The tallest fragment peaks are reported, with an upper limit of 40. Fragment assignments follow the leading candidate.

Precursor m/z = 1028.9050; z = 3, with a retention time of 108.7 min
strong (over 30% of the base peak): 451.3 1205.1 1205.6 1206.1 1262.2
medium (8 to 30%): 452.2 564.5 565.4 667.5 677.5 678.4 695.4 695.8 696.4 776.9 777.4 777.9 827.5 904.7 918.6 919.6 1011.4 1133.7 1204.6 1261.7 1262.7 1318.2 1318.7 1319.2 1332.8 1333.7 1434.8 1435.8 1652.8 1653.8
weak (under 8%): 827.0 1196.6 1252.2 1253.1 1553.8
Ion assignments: 451.3 [y1 +K(+304.21)]; 564.5 [y2 +L]; 677.5 [y3 +L]; 904.7 [y5 +NI]; 1205.6 [y20^2]; 918.6 [b7]; 1332.8 [b11]; 695.8 [b12^2 +G]; 776.9 [b13^2 +Y]; 1204.6 [b21^2]; 1318.2 [b23^2 +LL]; 1252.2 [b22-18^2]; 452.2 [y1+i]; 565.4 [y2+i]; 678.4 [y3+i]
First choice: (+304.21)-AIADATALTEAGYVGEDVENILLK(+304.21), probability 0.90
Modifications: a TMTpro tag on the N-terminus and a TMTpro tag on K24
Chemical formula: C125[13C]14H228N28[15N]4O45
Precursor error: +1.4 ppm
Matched intensity: 43%
Backbone bonds with an ion: 9 of 23
Protein match: ATP-dependent Clp protease ATP-binding subunit ClpX (clpX, A0A291Q880)
Protein positions: 144-167
Protein's organism: Streptomyces formicae
Neutral mass: 3083.693 Da
Specificity: one end was not made by the enzyme
Order not fixed by the main ion series: A1-D4, A5-A7, L8-A11, V14-E19, N20-I21

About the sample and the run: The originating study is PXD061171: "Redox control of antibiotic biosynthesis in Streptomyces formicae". Species of origin: Streptomyces formicae. Conditions of this sample: material: whole-cell biomass; medium: SFM agar; time: 5 days growth. Protease for the digest: trypsin. Note that the data were acquired on Orbitrap Eclipse with CID fragmentation. Expect fragment mass errors of up to 0.5 m/z.